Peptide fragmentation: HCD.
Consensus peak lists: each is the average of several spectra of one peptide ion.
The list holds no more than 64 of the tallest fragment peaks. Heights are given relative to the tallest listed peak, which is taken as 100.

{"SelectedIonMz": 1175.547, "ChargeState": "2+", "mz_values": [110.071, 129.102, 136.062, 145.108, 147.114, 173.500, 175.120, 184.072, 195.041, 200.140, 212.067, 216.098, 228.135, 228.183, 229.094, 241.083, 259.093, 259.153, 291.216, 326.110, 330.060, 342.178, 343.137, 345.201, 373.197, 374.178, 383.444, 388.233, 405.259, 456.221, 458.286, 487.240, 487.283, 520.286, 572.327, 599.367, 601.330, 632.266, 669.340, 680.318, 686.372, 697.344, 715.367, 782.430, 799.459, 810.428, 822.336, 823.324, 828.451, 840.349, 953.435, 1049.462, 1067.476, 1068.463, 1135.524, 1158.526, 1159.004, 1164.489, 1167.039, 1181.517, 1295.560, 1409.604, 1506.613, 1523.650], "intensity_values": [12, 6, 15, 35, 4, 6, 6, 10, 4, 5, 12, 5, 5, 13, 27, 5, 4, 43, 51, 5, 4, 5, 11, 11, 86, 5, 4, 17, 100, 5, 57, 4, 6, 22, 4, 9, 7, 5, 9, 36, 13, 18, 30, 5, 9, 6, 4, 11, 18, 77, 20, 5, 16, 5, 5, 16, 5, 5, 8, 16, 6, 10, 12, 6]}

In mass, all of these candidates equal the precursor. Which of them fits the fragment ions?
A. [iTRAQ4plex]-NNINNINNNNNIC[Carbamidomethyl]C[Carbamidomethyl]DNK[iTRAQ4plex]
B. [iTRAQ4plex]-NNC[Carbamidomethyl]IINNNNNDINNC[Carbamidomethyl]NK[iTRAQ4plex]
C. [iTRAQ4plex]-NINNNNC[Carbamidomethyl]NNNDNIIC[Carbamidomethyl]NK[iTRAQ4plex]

A fits best. Count of matched b and y ions: 13 for A, 5 for B and 3 for C.

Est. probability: 99%
Peaks accounted for:
* 291.216 = y1 +K[iTRAQ4plex]
* 405.259 = y2 +N
* 520.286 = y3 +D
* 680.318 = y4 +C[Carbamidomethyl]
* 840.349 = y5 +C[Carbamidomethyl]
* 953.435 = y6 +I
* 1067.476 = y7 +N
* 1181.517 = y8 +N
* 1295.560 = y9 +N
* 1409.604 = y10 +N
* 1523.650 = y11 +N
* 259.153 = b1 +[iTRAQ4plex]-N
* 373.197 = b2 +N
* 388.233 = y2-NH3
* 822.336 = y5-H2O
* 823.324 = y5-NH3
* 1049.462 = y7-H2O
* 1164.489 = y8-NH3
* 1506.613 = y11-NH3
* 697.344 = b5-NH3
* 810.428 = b6-NH3
* 345.201 = a2
* 458.286 = a3
* 1167.039 = p-NH3++
* 200.140 = int(NI-CO)
* 228.135 = int(NI)
* 229.094 = int(NN)
* 342.178 = int(NIN)
* 343.137 = int(NNN)
* 456.221 = int(NINN)
* 145.108 = tag ion
* 1068.463 = y7 isotope